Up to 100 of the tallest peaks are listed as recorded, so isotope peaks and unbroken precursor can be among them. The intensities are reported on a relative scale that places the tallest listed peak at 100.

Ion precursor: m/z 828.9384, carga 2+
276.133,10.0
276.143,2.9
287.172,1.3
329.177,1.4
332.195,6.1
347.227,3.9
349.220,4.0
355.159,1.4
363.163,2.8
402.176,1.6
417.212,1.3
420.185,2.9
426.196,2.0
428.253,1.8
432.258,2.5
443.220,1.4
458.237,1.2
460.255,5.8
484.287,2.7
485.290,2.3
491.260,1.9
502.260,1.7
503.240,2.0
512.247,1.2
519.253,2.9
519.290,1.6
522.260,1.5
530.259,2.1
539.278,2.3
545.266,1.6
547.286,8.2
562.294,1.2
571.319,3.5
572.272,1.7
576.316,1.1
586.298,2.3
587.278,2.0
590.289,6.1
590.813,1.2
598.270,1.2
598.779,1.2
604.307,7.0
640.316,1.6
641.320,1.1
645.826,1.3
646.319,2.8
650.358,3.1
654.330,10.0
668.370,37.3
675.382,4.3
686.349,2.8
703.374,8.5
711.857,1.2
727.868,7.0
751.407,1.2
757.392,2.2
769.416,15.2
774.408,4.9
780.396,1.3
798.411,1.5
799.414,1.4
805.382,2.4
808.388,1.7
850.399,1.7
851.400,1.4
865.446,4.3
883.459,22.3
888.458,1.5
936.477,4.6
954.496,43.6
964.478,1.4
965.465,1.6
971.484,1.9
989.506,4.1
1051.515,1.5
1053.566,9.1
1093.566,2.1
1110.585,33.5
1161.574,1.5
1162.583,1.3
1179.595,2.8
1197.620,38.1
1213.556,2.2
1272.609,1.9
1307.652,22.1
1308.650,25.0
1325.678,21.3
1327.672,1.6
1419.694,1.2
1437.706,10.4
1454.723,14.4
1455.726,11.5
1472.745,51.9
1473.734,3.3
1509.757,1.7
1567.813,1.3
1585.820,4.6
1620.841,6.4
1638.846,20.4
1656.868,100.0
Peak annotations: 347.227 [y3], 484.287 [y4], 571.319 [y5], 668.370 [y6], 769.416 [y7], 883.459 [y8], 954.496 [y9], 1053.566 [y10], 1110.585 [y11], 1197.620 [y12], 1325.678 [y13], 1472.745 [y14], 1585.820 [y15], 332.195 [b3], 460.255 [b4], 547.286 [b5], 604.307 [b6], 703.374 [b7], 774.408 [b8], 888.458 [b9], 989.506 [b10], 650.358 [y6-H2O], 751.407 [y7-H2O], 865.446 [y8-H2O], 1093.566 [y11-NH3], 1308.650 [y13-NH3], 654.330 [y13-H2O++], 1454.723 [y14-H2O], 727.868 [y14-H2O++], 1567.813 [y15-H2O], 530.259 [b5-NH3], 586.298 [b6-H2O], 587.278 [b6-NH3], 686.349 [b7-NH3], 757.392 [b8-NH3], 971.484 [b10-H2O], 432.258 [a4], 519.290 [a5], 576.316 [a6], 675.382 [a7], 1656.868 [prec], 276.133 [internal FQ], 363.163 [internal FQS], 420.185 [internal FQSG], 1455.726 [y14-H2O 13C]
Putative IDs: {"AIFQSGVANTPSHSIK": 0.99}
Modifications: none; Monoisotopic mass: 1655.8631 Da; Stretches of unproven order: S14-K16

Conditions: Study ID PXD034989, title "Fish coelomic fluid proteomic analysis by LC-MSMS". Cleavage enzyme: trypsin. The instrument used was timsTOF Pro.